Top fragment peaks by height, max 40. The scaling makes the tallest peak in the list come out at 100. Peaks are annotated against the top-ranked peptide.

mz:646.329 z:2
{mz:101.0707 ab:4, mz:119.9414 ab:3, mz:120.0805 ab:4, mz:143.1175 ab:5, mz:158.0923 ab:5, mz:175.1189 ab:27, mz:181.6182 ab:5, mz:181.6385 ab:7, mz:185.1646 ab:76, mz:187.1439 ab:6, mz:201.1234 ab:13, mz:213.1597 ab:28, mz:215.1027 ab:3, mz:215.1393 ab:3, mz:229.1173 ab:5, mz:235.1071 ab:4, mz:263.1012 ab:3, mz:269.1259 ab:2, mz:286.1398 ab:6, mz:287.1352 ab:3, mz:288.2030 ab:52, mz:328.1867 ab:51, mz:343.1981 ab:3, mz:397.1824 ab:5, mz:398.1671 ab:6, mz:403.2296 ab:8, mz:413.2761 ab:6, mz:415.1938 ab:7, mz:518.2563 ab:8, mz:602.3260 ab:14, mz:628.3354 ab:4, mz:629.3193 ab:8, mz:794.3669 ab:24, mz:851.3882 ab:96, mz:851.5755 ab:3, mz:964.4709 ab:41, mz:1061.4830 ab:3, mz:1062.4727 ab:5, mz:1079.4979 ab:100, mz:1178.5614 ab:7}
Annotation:
| m/z | ion |
|---|---|
| 175.1189 | y(1) |
| 288.2030 | y(2) |
| 403.2296 | y(3) |
| 518.2563 | y(4) |
| 794.3669 | y(6) |
| 851.3882 | y(7) |
| 964.4709 | y(8) |
| 1079.4979 | y(9) |
| 1178.5614 | y(10) |
| 213.1597 | b(2) |
| 328.1867 | b(3) |
| 158.0923 | y(1)-NH3 |
| 1061.4830 | y(9)-H2O |
| 1062.4727 | y(9)-NH3 |
| 185.1646 | a(2) |
| 201.1234 | internal-DL-CO |
| 215.1027 | internal-VD |
| 229.1173 | internal-DL |
| 286.1398 | internal-DLG |
| 120.0805 | immonium F |
Candidate sequences:
1. LVDLGFEDDIR, very strong, 99%
Formula: C57H90N14O20 | Theoretical neutral mass: 1290.6456 Da | Intensity explained: 85% | Cleavages seen: 9 of 10 | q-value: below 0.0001 | Measured neutral mass: 1290.643 Da | Order not shown by the fragments: F6-E7

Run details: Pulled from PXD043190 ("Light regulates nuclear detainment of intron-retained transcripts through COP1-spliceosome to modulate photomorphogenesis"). Sampled organism(s): Arabidopsis thaliana. Conditions of this sample: genotype: DCS2 overexpression (YFP tag); treatment: immunoprecipitation bait DCS2 (YFP tag). The enzyme used for digestion was trypsin. The peptide ions were fragmented by HCD; the mass spectrometer was Orbitrap Fusion.